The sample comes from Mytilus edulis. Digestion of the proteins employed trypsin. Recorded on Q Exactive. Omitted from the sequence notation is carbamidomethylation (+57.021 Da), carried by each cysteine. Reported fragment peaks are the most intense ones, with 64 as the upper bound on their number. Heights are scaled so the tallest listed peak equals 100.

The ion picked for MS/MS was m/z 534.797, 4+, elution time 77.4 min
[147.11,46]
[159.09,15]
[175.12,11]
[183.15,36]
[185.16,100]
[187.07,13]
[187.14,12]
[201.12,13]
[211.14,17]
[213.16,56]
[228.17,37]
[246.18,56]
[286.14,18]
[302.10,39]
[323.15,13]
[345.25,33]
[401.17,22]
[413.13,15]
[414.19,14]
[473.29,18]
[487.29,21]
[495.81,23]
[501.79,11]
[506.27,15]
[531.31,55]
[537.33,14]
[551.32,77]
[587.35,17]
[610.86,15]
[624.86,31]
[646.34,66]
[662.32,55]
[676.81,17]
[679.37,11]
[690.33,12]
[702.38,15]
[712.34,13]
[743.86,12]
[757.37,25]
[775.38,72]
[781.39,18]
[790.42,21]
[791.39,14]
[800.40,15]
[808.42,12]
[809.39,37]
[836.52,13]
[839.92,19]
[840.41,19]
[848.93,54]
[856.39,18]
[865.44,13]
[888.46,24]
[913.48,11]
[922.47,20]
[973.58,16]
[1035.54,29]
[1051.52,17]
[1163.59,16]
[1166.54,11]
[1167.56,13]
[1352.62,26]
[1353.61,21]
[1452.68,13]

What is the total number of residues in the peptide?
It contains 19 residues.

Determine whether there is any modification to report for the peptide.
No, none.

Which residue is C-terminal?
Lysine [K].

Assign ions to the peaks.
mz,ion
147.11,y1
183.15,internal-PI-28
185.16,a2
187.07,internal-EG
211.14,internal-PI
213.16,b2
228.17,y2-18
246.18,y2
286.14,internal-GEV
302.10,internal-EDG
323.15,internal-GHQ
345.25,y3
401.17,internal-DGEV
487.29,b9^2
531.31,y5
551.32,b10^2
624.86,b11^2
646.34,y6
662.32,internal-PIEGHQ
743.86,y13^2
757.37,y7-18
775.38,y7
791.39,y14-18^2
800.40,y14^2
836.52,b8
839.92,y15-18^2
840.41,y15-17^2
848.93,y15^2
888.46,y8
973.58,b9
1035.54,y9
1163.59,y10

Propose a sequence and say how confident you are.
VLVKPIEGHQFLEDGEVVK
ID confidence: almost certain, 99%
Not ruled out: none found